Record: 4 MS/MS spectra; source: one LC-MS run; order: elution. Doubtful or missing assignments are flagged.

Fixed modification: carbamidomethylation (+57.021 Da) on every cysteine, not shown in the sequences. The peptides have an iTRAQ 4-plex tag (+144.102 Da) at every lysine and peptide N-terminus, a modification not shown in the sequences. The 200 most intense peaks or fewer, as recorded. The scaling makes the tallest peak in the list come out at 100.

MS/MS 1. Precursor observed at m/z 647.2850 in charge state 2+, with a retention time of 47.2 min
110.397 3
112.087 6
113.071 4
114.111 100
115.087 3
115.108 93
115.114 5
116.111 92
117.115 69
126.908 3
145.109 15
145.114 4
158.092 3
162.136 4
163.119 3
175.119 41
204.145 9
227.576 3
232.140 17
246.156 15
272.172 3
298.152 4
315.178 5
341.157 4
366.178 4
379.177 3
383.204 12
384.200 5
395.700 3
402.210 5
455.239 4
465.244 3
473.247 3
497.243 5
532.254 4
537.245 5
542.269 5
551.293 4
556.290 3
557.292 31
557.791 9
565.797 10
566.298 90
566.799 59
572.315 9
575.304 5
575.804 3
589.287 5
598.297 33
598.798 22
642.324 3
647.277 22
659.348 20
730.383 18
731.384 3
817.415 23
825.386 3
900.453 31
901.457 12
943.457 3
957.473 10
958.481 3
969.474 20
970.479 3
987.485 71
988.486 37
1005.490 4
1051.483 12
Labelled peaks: y1 = 175.119, y2 = 246.156, b1 = 232.140, b2 = 379.177, b4 = 537.245, y1-NH3 = 158.092, y3-H2O = 315.178, y6-H3PO4 = 572.315, y7-H3PO4 = 659.348, y8-H3PO4 = 730.383, y9-H3PO4 = 817.415, b3-CH4SO = 402.210, b4-CH4SO = 473.247, a1 = 204.145, precursor-H3PO4(2+) = 598.297, imm. R-NH3 = 112.087, intact tag = 145.109, reporter ion = 114.111, reporter ion = 115.108, reporter ion = 115.114, reporter ion = 116.111, reporter ion = 117.115, precursor-H3PO4(2+)+i = 598.798, y8-H3PO4+i = 731.384
Call: SM[+15.9949]SASS[+79.9663]GLSAR
ID confidence: 0.55
Could also be: SM[+15.9949]SASSGLS[+79.9663]AR - 0.35; SM[+15.9949]SAS[+79.9663]SGLSAR - 0.05
Species: Mus musculus

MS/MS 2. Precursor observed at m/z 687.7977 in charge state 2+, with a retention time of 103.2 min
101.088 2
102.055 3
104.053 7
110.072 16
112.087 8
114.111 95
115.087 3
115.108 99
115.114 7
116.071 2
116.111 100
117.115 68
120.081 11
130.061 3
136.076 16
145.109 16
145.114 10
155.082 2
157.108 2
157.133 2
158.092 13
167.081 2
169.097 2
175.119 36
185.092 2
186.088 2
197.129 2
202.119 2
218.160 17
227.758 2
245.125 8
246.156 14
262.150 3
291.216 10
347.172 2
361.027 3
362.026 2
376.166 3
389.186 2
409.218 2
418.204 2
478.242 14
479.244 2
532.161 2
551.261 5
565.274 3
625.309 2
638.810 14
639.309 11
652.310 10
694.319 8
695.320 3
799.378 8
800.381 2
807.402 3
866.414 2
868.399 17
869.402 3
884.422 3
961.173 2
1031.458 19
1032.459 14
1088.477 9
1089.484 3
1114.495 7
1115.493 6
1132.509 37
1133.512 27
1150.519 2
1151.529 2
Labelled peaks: y1 = 175.119, y2 = 262.150, y5 = 551.261, y6 = 652.310, y7 = 799.378, b1 = 246.156, b2 = 409.218, y1-H2O = 157.108, y1-NH3 = 158.092, y2-NH3 = 245.125, y3-NH3 = 376.166, y8-H3PO4 = 868.399, y9-H3PO4 = 1031.458, b3-H3PO4 = 478.242, b4-H3PO4 = 625.309, b7-H3PO4 = 884.422, a1 = 218.160, precursor-H3PO4(2+) = 638.810, imm. M = 104.053, imm. R-NH3 = 112.087, imm. F = 120.081, imm. Y = 136.076, intact tag = 145.109, reporter ion = 114.111, reporter ion = 115.108, reporter ion = 115.114, reporter ion = 116.111, reporter ion = 117.115, b3-H3PO4+i = 479.244, precursor-H3PO4(2+)+i = 639.309, y7+i = 800.381, y8-H3PO4+i = 869.402, y9-H3PO4+i = 1032.459
Call: TYS[+79.9663]FTSAMSR
ID confidence: 0.99
Molecular formula: C53[13C]3H88N14[15N]O21PS
Calculated monoisotopic mass: 1373.5809 Da
Bonds covered: 7 of 9
Species: Mus musculus
Order not shown by the fragments: S6-M8

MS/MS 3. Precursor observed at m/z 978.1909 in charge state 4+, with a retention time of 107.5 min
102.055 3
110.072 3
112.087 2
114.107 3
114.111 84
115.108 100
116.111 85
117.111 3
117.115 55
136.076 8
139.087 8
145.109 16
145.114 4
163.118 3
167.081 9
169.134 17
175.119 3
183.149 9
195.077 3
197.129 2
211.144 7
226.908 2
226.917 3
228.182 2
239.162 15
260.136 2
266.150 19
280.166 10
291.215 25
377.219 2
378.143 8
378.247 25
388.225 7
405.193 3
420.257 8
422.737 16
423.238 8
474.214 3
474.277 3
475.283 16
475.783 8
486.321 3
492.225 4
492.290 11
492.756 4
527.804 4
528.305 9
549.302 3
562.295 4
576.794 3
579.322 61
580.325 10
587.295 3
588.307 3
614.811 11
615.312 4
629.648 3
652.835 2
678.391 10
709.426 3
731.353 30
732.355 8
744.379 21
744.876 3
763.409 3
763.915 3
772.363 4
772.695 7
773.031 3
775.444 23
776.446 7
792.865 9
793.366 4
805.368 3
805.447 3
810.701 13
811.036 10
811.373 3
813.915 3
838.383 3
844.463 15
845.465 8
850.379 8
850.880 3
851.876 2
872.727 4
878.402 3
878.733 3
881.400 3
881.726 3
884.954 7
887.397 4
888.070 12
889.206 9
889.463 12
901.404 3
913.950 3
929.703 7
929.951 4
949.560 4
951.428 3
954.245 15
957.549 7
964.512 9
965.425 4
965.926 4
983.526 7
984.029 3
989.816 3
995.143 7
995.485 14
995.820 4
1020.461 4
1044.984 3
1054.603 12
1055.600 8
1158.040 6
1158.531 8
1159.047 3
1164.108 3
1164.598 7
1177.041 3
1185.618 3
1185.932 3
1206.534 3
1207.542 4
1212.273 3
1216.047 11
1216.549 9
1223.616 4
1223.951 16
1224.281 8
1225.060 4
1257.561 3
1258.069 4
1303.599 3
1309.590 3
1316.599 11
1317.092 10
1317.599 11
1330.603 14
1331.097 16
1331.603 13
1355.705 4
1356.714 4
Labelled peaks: y1 = 291.215, y2 = 378.247, y3 = 492.290, y4 = 579.322, y5 = 678.391, y6 = 775.444, y6(2+) = 388.225, y9(2+) = 576.794, b2 = 405.193, b3 = 492.225, y3-H2O = 474.277, y4-NH3 = 562.295, y7-H3PO4 = 844.463, y7-H3PO4(2+) = 422.737, y8-H3PO4 = 957.549, y9-H3PO4 = 1054.603, y9-H3PO4(2+) = 527.804, b3-H2O = 474.214, b4-H2O = 587.295, b6-H3PO4 = 731.353, b8-H3PO4(2+) = 492.756, b19-H3PO4(2+) = 1158.040, b22-H3PO4(2+) = 1330.603, internal PLS[+79.9663] = 378.143, imm. E = 102.055, imm. R-NH3 = 112.087, intact tag = 145.109, reporter ion = 114.107, reporter ion = 114.111, reporter ion = 115.108, reporter ion = 116.111, reporter ion = 117.111, reporter ion = 117.115, y7-H3PO4(2+)+i = 423.238, y4+i = 580.325, b6-H3PO4+i = 732.355, y6+i = 776.446, y7-H3PO4+i = 845.465, y9-H3PO4+i = 1055.600, b22-H3PO4(2+)+i = 1331.097, b22-H3PO4(2+)+2i = 1331.603
Call: MESLGS[+79.9663]PRTEEDRENTQIDDTEPLS[+79.9663]PVSNSK
ID confidence: 0.85
Molecular formula: C148[13C]6H255N43[15N]2O67P2S
Calculated monoisotopic mass: 3908.7268 Da
Bonds covered: 9 of 30
Order not shown by the fragments: M1-E2, L4-E22, P23-S25

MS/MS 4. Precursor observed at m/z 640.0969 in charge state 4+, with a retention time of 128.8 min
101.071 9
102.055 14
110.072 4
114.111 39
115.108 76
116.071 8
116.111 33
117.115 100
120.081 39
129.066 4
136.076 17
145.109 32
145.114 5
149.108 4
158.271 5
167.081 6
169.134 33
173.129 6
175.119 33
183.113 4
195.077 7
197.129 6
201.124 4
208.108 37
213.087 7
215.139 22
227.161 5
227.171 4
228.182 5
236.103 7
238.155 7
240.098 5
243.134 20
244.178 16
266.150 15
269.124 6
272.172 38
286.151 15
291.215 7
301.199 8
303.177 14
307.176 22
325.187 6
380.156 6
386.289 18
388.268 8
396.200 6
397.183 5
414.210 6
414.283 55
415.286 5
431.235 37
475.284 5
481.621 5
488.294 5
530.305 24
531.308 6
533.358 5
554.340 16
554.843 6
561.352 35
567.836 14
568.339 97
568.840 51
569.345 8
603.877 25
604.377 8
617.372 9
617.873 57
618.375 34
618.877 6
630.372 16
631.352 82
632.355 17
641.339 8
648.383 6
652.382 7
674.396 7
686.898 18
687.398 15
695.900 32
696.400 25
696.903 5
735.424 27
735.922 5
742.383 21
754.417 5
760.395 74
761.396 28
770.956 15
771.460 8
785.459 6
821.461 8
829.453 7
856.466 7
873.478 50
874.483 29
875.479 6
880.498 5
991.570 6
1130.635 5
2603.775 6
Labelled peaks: y1 = 175.119, y2 = 303.177, y3 = 431.235, y4 = 530.305, y5 = 631.352, y6 = 760.395, y7 = 873.478, b1 = 244.178, b2 = 301.199, b3 = 414.283, b4 = 561.352, b5 = 648.383, b8(2+) = 568.339, b9(2+) = 617.873, y2-NH3 = 286.151, y3-NH3 = 414.210, y5-H2O(2+) = 307.176, y6-H2O = 742.383, b5-H2O = 630.372, b10-H2O(2+) = 652.382, b11-H3PO4(2+) = 695.900, a3 = 386.289, a4 = 533.358, internal PV-CO = 169.134, internal TV-CO = 173.129, internal TV-H2O = 183.113, internal PV = 197.129, internal TV = 201.124, internal LE-CO = 215.139, internal LE = 243.134, internal SQK = 488.294, imm. Q = 101.071, imm. E = 102.055, imm. F = 120.081, intact tag = 145.109, reporter ion = 114.111, reporter ion = 115.108, reporter ion = 116.111, reporter ion = 117.115, b3+i = 415.286, y4+i = 531.308, b8(2+)+i = 568.840, b8(2+)+2i = 569.345, b9(2+)+i = 618.375, b9(2+)+2i = 618.877, y5+i = 632.355, b11-H3PO4(2+)+i = 696.400, b11-H3PO4(2+)+2i = 696.903, y6+i = 761.396, y7+i = 874.483, y7+2i = 875.479
Call: VGLFSSQKVSS[+79.9663]PVLETVQQR
ID confidence: 0.55
Could also be: VGLFSSQKVS[+79.9663]SPVLETVQQR - 0.45
Species: Mus musculus

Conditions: Organism of origin: Mus musculus. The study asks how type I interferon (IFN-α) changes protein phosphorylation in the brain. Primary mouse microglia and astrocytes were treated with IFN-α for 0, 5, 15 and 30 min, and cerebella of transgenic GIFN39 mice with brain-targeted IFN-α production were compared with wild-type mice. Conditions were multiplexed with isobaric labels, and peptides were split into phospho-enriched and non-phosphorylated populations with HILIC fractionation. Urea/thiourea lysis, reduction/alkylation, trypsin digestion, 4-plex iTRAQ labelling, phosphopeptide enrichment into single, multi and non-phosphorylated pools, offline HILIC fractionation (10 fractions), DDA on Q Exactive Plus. The sample: material: primary astrocytes; extract: singly phosphorylated peptides; fraction: 2. Digestion: trypsin.